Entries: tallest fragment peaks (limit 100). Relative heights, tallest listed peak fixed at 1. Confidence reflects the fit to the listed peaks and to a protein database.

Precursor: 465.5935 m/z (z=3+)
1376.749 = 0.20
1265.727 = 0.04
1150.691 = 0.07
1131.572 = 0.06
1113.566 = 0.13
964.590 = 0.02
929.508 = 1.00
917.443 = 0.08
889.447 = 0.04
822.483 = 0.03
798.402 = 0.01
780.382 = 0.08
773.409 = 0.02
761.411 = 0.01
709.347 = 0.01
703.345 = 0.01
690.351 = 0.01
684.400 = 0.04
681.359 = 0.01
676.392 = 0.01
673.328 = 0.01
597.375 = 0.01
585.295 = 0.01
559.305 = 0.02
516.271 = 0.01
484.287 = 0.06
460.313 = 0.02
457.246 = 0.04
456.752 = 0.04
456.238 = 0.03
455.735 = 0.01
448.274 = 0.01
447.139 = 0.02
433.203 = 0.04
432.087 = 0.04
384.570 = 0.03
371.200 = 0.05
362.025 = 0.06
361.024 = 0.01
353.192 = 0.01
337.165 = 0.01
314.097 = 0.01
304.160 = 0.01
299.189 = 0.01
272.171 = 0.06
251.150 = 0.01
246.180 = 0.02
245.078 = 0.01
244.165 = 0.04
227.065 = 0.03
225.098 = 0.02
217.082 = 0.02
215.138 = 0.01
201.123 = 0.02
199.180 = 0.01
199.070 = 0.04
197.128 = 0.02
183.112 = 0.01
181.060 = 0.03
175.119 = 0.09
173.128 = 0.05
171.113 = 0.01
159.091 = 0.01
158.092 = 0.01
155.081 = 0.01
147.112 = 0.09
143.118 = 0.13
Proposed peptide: EDSVK(+14.02)PGAHLTVK (confidence 0.90)
Modifications: methylation on K5
Molecular formula: C61H103N17O20
Precursor mass error: +1.5 ppm
Protein: Heterogeneous nuclear ribonucleoprotein A3 (HNRNPA3, P51991)
Protein's organism: Homo sapiens
Order taken from the database: S3-V4, P6-A8, L10-T11
Peak assignments: 147.112 (y(1)) | 780.382 (b(8)-H2O) | 917.443 (b(9)-H2O) | 1150.691 (y(11)) | 1131.572 (b(11)-H2O) | 1265.727 (y(12)) | 822.483 (y(8)) | 227.065 (b(2)-H2O) | 246.180 (y(2)) | 460.313 (y(4)) | 217.082 (a(2)) | 964.590 (y(9)) | 299.189 (y(5)++) | 314.097 (b(3)-H2O) | 245.078 (b(2)) | 597.375 (y(5)) | 516.271 (b(10)-NH3++) | 709.347 (b(7)-H2O) | 798.402 (b(8))

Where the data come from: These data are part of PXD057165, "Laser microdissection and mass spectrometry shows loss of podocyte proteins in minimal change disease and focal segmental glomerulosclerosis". The sample originates from Homo sapiens. Conditions of this sample: material: kidney glomeruli (laser-microdissected, FFPE biopsy); clinical group: membranous nephropathy. Digested with trypsin. Data were collected on Q Exactive.